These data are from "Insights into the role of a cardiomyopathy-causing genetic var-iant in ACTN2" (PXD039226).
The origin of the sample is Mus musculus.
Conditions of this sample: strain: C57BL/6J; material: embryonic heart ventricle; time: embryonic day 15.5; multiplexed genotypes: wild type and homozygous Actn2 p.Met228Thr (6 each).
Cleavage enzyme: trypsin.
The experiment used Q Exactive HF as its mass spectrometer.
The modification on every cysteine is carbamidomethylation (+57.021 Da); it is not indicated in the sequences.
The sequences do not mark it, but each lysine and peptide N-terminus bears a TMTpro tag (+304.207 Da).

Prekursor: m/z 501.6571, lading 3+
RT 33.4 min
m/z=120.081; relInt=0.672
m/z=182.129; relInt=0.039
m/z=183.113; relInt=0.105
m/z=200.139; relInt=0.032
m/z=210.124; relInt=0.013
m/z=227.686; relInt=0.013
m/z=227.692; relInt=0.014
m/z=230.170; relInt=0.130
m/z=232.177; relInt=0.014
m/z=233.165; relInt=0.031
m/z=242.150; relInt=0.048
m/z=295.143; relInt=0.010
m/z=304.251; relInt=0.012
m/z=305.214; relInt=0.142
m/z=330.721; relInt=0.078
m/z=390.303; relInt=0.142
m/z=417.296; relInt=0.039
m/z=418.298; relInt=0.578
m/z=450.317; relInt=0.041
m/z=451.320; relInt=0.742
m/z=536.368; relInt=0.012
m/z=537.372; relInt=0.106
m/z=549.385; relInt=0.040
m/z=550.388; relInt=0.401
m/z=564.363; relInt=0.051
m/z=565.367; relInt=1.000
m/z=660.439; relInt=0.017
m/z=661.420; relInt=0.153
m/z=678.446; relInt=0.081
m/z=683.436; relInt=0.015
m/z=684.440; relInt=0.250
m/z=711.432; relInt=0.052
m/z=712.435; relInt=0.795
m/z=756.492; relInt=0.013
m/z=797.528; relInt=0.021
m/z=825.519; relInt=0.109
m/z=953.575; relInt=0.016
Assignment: LFFLQVK [0.99]
Modifications: only the fixed ones
Precursor mass error: -1.5 ppm
Matched intensity: 88%
Backbone bonds with an ion: 6 of 6
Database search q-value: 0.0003
Precursor neutral mass: 1501.949 Da
Order taken from the database: none
Marked peaks:
| m/z | ion |
|---|---|
| 120.081 | Imm-F |
| 242.150 | LQ internal |
| 295.143 | FF internal |
| 305.214 | tag ion |
| 390.303 | a1 |
| 418.298 | b1 |
| 451.320 | y1 |
| 537.372 | a2 |
| 550.388 | y2 |
| 565.367 | b2 |
| 660.439 | y3-H2O |
| 661.420 | y3-NH3 |
| 678.446 | y3 |
| 684.440 | a3 |
| 712.435 | b3 |
| 797.528 | a4 |
| 825.519 | b4 |
| 953.575 | b5 |